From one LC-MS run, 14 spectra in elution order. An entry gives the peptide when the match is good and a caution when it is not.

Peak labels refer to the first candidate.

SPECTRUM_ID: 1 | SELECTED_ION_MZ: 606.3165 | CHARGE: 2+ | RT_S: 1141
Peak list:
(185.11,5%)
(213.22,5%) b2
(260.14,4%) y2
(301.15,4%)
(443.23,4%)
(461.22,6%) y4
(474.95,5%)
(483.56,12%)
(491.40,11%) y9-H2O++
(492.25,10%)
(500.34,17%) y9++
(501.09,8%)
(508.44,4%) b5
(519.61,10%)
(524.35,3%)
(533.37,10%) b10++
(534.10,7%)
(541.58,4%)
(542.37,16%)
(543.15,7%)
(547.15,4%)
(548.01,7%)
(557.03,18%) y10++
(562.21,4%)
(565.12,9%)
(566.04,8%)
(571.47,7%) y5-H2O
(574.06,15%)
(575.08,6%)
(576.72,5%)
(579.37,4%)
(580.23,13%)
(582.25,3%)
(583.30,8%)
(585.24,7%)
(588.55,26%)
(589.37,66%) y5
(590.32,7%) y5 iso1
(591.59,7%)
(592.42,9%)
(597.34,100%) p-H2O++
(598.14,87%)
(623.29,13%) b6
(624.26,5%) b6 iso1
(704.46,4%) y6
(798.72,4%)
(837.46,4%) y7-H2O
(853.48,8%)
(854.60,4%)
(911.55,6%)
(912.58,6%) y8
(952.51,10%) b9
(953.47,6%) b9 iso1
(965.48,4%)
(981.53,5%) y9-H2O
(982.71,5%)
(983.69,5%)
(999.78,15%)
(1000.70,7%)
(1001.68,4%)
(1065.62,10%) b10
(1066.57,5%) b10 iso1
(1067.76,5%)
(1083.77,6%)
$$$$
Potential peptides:
1. VLSGEDKSNIK with a sodium ion in place of a proton (+21.982 Da); the site is not settled [0.90]

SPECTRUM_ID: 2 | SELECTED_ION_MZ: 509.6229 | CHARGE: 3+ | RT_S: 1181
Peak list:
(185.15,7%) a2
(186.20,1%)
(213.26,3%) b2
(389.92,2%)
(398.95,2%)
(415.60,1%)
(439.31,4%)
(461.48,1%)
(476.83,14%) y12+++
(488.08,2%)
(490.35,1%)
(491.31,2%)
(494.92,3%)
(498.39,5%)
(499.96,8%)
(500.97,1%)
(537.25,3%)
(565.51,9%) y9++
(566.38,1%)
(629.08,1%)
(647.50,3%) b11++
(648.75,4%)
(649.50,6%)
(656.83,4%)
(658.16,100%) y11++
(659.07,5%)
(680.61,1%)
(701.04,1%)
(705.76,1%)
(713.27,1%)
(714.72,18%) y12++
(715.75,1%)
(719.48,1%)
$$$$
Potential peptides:
1. VLGKPK[Carbamidomethyl]QEELNSK [0.35]
2. VLGK[Carbamidomethyl]PKQEELNSK [0.30]

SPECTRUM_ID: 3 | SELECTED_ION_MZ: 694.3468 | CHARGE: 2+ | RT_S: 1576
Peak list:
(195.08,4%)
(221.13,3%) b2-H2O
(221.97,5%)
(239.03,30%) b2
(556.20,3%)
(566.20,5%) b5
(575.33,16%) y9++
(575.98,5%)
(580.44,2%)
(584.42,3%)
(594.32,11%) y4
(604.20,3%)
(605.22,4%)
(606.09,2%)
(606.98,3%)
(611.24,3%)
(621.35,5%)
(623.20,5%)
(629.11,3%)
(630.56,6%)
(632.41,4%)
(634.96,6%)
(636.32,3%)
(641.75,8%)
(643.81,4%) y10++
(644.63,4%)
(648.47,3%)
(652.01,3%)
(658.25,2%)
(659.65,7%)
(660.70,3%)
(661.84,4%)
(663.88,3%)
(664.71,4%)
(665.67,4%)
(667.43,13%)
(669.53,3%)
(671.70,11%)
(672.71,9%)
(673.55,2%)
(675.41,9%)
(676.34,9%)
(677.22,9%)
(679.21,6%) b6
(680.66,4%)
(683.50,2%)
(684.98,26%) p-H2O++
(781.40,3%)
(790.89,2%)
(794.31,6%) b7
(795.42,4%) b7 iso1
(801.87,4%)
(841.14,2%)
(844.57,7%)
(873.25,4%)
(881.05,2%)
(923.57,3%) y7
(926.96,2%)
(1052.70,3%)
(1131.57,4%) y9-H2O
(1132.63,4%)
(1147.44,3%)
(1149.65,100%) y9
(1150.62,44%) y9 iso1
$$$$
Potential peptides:
1. THPETLDK[Carbamidomethyl]FDK [0.45]
2. THPETLDKFD[Carbamidomethyl]K [0.30]

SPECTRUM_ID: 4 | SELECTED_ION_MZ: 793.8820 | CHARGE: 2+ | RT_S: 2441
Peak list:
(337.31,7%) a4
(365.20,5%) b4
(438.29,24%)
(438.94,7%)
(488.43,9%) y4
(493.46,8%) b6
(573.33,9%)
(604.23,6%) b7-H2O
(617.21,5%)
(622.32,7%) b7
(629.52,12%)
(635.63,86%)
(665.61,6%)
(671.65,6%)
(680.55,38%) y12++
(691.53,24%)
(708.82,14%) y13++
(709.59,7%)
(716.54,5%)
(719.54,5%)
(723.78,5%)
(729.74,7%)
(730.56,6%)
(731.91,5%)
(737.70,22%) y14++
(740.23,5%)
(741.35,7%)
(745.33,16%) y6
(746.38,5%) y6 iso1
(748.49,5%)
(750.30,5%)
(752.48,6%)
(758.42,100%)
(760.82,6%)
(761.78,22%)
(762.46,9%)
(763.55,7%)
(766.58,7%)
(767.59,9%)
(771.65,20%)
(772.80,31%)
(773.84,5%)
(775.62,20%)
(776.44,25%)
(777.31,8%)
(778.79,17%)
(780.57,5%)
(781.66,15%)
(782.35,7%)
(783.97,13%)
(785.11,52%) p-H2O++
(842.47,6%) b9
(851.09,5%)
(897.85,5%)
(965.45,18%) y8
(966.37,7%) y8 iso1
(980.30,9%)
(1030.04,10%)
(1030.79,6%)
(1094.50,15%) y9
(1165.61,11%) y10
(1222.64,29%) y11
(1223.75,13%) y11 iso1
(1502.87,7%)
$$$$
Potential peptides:
1. IGGHGAEYGAE[Carbamidomethyl]ALER [0.50]
2. IGGHGAEYGAEALE[Carbamidomethyl]R [0.05]

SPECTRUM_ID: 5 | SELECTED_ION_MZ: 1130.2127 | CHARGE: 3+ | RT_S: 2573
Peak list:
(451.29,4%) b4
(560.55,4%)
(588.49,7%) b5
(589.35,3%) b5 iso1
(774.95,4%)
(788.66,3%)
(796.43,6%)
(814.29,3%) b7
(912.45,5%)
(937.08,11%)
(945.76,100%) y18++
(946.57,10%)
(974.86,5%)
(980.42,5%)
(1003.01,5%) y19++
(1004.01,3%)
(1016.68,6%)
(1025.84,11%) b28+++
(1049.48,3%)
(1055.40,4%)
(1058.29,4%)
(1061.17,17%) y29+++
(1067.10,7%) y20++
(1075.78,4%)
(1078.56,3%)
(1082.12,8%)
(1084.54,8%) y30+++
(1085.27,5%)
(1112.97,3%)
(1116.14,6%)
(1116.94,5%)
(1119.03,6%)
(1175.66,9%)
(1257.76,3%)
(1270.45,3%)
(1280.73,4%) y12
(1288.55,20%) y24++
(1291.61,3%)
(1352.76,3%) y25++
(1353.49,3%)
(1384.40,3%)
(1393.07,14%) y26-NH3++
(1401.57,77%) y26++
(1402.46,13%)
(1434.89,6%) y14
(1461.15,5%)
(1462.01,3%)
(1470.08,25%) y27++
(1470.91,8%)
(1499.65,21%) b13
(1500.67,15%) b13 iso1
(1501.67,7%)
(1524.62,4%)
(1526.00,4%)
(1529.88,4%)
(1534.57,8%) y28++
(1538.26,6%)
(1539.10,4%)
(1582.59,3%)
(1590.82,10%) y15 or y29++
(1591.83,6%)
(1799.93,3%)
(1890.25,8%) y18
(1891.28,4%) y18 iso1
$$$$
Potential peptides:
1. HALEHPEPESEQN[Deamidated]GLERPGSGRETPQPIPAQ [0.40]

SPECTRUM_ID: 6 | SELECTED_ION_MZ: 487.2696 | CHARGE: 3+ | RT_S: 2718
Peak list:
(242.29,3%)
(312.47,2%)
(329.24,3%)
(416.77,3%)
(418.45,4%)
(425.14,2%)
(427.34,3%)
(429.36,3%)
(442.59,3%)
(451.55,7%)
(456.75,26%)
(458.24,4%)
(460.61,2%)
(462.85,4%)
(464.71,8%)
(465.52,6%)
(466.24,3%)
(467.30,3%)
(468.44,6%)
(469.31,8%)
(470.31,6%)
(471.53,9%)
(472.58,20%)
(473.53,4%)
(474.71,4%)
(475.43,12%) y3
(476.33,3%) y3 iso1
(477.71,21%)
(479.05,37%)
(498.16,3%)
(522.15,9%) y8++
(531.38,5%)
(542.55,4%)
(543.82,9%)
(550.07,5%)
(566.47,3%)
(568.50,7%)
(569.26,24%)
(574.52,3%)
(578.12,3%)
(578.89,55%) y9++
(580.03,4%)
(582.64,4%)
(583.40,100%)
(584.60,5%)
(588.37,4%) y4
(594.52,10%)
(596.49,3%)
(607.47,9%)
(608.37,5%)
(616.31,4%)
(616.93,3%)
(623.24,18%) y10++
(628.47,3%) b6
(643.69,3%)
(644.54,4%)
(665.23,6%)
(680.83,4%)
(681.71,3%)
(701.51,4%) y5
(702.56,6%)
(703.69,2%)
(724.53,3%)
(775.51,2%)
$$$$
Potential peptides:
1. SKSDPIMLLKD[Carbamidomethyl]R [0.35]
2. SKSDPIMLLK[Carbamidomethyl]DR [0.30]
3. SKSDPIM[Carbamidomethyl]LLKDR [0.05]

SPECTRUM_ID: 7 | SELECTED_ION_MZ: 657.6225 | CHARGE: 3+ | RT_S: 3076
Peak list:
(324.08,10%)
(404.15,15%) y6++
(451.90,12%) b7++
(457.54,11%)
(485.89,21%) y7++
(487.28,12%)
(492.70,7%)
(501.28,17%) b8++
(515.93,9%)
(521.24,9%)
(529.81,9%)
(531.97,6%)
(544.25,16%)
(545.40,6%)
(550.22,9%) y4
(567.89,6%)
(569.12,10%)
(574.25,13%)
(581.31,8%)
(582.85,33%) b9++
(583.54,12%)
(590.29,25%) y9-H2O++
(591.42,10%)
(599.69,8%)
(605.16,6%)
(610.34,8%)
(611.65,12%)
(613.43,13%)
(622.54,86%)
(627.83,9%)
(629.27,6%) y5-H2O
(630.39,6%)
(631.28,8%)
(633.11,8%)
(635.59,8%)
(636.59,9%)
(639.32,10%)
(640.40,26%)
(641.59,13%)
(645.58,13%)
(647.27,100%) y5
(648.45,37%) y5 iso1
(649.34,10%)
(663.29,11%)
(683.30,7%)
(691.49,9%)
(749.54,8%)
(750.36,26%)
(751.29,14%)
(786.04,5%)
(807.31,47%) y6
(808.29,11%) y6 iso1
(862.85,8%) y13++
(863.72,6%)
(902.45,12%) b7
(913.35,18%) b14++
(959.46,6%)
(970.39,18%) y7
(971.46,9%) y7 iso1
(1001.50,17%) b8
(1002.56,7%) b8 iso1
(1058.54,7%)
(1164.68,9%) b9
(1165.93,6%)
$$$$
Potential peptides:
1. FVFHNEQVYC[Carbamidomethyl]PD[Carbamidomethyl]C[Carbamidomethyl]AK [0.65]
2. FVFHNEQVYC[Carbamidomethyl]PDC[Carbamidomethyl]AK[Carbamidomethyl] [0.05]

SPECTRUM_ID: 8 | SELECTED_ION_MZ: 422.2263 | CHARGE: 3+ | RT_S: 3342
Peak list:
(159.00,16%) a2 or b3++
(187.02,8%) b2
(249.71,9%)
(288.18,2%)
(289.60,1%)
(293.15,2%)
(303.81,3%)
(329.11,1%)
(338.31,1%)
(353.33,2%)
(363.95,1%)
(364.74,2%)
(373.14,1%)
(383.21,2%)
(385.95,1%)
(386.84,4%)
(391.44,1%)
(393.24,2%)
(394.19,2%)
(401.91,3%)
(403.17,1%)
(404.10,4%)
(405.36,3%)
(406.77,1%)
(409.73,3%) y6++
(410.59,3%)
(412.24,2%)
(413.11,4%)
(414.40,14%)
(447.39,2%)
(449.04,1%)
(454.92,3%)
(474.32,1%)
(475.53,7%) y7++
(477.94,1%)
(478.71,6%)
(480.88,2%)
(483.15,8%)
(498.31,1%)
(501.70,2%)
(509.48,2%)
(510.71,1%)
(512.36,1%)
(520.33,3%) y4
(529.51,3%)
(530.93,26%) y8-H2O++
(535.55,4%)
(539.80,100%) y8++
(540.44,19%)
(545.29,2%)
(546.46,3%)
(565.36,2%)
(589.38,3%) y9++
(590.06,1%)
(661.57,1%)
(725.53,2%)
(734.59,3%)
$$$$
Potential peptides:
1. SVEMLK[Carbamidomethyl]EMIK [0.65]

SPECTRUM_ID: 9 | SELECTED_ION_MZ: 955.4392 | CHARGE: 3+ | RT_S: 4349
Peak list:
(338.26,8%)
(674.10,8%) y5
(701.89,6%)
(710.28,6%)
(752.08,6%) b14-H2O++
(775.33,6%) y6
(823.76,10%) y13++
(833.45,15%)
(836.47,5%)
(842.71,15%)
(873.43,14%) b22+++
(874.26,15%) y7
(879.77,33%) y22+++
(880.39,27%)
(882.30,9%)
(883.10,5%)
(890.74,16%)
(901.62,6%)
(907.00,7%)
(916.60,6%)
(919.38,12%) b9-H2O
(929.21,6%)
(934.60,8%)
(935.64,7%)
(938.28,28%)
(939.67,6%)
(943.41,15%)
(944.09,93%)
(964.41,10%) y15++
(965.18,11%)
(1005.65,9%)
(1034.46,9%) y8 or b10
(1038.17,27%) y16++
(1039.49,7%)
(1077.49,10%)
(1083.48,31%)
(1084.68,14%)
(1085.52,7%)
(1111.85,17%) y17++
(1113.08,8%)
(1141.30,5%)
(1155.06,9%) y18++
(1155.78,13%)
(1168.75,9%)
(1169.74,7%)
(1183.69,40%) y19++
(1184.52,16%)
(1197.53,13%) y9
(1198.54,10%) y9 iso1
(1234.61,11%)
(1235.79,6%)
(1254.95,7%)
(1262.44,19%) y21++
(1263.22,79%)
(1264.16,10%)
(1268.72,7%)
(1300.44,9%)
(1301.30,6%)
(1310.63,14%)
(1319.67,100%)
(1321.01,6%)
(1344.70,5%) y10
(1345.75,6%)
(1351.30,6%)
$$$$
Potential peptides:
1. QVIGTGSFFPK[Carbamidomethyl]GEDFYC[Carbamidomethyl]VTC[Carbamidomethyl]HETK [0.35]
2. QVIGTGSFFPKGE[Carbamidomethyl]DFYC[Carbamidomethyl]VTC[Carbamidomethyl]HETK [0.20]
3. QVIGTGSFFPKGED[Carbamidomethyl]FYC[Carbamidomethyl]VTC[Carbamidomethyl]HETK [0.20]

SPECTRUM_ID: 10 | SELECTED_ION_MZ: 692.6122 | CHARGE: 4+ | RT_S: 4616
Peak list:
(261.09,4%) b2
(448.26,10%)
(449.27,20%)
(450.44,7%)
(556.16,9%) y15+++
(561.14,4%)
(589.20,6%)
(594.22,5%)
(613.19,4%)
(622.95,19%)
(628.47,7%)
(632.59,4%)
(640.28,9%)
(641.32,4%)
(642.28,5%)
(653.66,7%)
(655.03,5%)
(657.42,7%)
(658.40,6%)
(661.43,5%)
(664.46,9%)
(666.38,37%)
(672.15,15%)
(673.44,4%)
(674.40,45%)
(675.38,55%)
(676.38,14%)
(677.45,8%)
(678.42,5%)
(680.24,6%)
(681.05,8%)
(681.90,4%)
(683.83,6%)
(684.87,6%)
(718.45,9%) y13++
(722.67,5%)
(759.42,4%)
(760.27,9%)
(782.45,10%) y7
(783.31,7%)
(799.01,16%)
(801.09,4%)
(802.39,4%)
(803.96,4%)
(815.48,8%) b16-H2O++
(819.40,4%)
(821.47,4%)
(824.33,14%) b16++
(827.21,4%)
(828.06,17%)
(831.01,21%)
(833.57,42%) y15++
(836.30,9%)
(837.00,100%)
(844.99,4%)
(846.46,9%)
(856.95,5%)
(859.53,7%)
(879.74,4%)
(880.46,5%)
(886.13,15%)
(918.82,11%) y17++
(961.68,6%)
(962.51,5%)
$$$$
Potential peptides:
1. IFNNGADLSGITEEN[Deamidated]APLKLSQAVHK [0.55]
2. IFNN[Deamidated]GADLSGITEENAPLKLSQAVHK [0.10]

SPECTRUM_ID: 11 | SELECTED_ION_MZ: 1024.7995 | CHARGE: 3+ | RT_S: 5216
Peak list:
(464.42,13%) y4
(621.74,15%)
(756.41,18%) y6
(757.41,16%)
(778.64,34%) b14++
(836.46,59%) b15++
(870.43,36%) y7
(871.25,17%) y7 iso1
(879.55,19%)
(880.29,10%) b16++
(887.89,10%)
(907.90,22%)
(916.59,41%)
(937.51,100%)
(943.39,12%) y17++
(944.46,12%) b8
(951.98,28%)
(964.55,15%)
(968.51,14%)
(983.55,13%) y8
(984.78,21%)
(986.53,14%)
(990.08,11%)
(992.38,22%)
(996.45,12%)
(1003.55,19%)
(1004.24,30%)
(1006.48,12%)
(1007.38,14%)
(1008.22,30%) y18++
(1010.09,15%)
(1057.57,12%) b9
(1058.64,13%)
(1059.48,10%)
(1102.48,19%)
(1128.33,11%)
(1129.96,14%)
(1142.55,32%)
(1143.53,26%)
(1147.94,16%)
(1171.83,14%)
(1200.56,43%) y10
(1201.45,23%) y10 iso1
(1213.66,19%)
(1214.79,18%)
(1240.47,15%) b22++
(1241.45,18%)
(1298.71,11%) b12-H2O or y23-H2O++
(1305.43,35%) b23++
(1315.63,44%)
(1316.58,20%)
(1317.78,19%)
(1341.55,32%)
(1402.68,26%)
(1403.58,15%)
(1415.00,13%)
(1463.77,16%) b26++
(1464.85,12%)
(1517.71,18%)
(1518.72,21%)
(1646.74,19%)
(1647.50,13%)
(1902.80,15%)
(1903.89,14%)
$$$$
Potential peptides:
1. LTEDEVEKLMAGQ[Ammonia-loss]EDSNGC[Carbamidomethyl]INYEAFVK [0.60]
2. LTEDEVEKLMAGQEDSN[Ammonia-loss]GC[Carbamidomethyl]INYEAFVK [0.10]

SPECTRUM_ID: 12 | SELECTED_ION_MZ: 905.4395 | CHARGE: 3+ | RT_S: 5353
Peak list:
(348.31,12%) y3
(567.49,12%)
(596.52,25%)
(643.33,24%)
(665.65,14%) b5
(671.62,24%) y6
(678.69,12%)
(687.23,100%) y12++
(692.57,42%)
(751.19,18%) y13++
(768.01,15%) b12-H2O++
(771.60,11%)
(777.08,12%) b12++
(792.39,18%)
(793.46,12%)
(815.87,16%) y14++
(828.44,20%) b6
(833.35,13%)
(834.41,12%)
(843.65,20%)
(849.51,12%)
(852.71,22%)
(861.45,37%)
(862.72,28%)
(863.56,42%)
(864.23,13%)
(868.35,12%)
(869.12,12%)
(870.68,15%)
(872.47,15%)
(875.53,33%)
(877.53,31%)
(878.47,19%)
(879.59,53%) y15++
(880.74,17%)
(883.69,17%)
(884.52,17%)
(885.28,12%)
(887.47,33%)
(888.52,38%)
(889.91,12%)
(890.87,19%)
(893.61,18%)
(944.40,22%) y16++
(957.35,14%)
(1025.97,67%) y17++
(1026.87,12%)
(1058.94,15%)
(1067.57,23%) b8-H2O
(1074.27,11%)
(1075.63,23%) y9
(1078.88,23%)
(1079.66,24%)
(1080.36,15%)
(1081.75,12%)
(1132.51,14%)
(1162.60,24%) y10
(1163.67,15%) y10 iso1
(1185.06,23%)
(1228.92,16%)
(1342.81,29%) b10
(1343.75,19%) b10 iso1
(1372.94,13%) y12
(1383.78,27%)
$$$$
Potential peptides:
1. YVW[Trp->Kynurenin]LVYEQEQPLSC[Carbamidomethyl]DEPILSNK [0.35]

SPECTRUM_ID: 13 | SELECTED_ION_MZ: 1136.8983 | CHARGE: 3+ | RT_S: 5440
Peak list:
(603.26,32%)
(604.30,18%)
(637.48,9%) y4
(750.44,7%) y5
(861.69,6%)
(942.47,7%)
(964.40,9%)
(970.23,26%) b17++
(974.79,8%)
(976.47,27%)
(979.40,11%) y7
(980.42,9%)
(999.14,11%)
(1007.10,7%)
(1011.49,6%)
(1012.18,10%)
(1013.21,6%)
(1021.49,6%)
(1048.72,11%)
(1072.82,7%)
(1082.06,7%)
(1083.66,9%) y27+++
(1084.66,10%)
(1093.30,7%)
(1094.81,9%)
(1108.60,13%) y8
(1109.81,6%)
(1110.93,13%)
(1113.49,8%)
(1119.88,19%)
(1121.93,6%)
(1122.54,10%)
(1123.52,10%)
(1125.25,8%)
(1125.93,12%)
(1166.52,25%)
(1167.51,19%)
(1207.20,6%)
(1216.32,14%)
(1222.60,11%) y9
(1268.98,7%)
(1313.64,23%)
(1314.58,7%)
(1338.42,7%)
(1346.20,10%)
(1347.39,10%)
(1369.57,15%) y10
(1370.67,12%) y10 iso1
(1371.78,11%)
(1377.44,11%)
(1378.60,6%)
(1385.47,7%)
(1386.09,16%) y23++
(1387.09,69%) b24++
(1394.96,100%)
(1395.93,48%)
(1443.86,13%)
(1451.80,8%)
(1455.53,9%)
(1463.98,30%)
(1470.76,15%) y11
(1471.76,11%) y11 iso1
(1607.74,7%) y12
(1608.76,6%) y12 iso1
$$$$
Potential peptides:
1. C[Carbamidomethyl]VIKHPNGTQETILLN[Ammonia-loss]HTFNETQIEWFR [0.10]
2. C[Carbamidomethyl]VIKHPN[Ammonia-loss]GTQETILLNHTFNETQIEWFR [0.10]
3. C[Carbamidomethyl]VIKHPNGTQ[Ammonia-loss]ETILLNHTFNETQIEWFR [0.10]

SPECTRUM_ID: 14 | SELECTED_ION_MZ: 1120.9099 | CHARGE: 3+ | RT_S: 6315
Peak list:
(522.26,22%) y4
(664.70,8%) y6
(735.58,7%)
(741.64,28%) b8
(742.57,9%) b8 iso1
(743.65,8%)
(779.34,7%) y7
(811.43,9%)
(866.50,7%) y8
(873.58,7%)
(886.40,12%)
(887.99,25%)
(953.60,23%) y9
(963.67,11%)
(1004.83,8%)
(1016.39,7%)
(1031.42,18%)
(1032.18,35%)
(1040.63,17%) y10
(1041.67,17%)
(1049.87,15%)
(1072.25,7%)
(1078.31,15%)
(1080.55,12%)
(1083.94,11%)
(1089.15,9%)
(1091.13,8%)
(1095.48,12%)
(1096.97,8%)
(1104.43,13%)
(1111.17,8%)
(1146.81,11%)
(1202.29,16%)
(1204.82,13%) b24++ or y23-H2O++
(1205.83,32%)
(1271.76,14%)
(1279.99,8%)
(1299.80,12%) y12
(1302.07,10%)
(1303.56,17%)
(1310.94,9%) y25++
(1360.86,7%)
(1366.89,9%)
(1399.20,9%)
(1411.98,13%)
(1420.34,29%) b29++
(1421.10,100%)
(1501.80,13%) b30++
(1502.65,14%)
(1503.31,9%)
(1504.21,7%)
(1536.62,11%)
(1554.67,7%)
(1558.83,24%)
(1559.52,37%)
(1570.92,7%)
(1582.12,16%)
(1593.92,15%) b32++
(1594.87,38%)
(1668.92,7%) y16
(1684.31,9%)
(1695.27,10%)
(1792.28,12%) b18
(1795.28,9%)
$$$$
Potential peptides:
1. [Carbamyl]-AALSAGKVPPETIDSVIVGNVMQSSSDAAYLAR [0.35]

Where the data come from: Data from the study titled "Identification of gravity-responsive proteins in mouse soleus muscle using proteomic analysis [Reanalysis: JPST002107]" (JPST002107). Taxonomy: Mus musculus. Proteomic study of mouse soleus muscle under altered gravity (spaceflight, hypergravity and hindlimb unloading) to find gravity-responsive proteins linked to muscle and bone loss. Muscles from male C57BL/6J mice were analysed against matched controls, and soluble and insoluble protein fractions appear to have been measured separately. Experimental condition: strain: C57BL/6J; material: soleus muscle; treatment: hypergravity. The peptides come from proteins digested with trypsin. Data acquired on LTQ Orbitrap Elite. Low-resolution MS/MS; allow 0.5 m/z on fragment masses.